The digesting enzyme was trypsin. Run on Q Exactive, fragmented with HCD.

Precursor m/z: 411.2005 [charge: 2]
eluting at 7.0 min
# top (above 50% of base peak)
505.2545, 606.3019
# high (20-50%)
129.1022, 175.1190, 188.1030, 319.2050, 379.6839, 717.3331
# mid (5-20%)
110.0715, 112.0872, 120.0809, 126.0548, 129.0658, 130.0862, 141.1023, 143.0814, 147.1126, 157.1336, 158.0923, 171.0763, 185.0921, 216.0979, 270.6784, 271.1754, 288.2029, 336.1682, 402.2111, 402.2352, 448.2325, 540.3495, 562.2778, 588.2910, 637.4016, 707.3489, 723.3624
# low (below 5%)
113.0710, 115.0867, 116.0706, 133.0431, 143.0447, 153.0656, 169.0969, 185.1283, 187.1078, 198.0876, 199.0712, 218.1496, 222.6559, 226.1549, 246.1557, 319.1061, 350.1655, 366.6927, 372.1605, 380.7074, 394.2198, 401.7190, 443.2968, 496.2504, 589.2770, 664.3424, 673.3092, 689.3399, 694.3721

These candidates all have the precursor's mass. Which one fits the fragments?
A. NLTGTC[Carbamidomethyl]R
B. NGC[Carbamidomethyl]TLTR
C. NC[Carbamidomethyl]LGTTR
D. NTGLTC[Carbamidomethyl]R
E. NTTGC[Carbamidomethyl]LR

Option: E; peptide: NTTGC[Carbamidomethyl]LR. How many b and y ions match? 2 for A, 2 for B, 2 for C, 4 for D and 7 for E.

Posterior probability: 99%
Assigned peaks:
175.12	y(1) +R
288.20	y(2) +L
448.23	y(3) +C[Carbamidomethyl]
505.25	y(4) +G
606.30	y(5) +T
707.35	y(6) +T
216.10	b(2) +NT
158.09	y(1)-NH3
271.18	y(2)-NH3
588.29	y(5)-H2O
589.28	y(5)-NH3
689.34	y(6)-H2O
198.09	b(2)-H2O
199.07	b(2)-NH3
188.10	a(2)
319.11	internal TGC[Carbamidomethyl]
112.09	immonium R-NH3
133.04	immonium C(cam)